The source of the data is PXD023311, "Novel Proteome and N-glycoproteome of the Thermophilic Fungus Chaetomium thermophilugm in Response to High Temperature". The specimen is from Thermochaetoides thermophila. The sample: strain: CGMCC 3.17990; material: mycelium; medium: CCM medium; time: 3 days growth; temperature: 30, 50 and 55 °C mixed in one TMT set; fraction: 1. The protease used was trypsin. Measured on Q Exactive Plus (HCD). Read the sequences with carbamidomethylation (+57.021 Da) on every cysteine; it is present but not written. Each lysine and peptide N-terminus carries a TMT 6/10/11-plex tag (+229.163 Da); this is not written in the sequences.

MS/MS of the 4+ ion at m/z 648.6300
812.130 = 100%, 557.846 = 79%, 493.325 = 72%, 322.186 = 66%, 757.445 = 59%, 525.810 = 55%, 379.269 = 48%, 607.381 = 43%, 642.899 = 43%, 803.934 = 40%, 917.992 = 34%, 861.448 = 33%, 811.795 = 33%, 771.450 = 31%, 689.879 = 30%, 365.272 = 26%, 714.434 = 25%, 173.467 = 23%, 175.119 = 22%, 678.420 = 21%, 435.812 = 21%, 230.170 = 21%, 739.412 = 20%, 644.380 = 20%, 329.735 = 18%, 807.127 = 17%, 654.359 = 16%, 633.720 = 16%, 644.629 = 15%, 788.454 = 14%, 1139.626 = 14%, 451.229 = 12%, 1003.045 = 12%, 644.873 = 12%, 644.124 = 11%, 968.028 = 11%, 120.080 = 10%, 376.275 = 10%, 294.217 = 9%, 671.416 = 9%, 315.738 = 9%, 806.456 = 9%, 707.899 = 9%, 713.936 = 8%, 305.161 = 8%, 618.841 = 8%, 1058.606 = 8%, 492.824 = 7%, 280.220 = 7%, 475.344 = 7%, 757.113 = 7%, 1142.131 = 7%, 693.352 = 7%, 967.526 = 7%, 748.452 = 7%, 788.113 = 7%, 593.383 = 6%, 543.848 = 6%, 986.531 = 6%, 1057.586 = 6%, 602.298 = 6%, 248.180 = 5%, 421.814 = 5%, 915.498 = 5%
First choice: KAVIDEVAAADKLEEFR
Confidence in the match: 99%
Could also be: -
Elemental formula: C108[13C]12H198N25[15N]3O34
Cleavages seen: 16 of 16
Organism: Chaetomium thermophilum
Matched peaks:
- Imm-F, 120.080
- y1, 175.119
- intact tag, 230.170
- b1++, 294.217
- y2-NH3, 305.161
- y2, 322.186
- b2++, 329.735
- b3++, 379.269
- b4++, 435.812
- y3, 451.229
- b5++, 493.325
- y6++, 525.810
- b6++, 557.846
- b7++, 607.381
- y8++, 618.841
- b12+++, 633.720
- b8++, 642.899
- precursor-H2O++++, 644.124
- precursor-NH3++++, 644.380
- precursor-NH3++++ isotope, 644.629
- y9++, 654.359
- b13+++, 671.416
- b9++, 678.420
- y10++, 689.879
- y5, 693.352
- b10++, 713.936
- b14+++, 714.434
- y11++, 739.412
- b15+++, 757.445
- b11++, 771.450
- y12++, 803.934
- y13++, 861.448
- y14++, 917.992
- y15++, 967.526
- y15++ isotope, 968.028
- y16++, 1003.045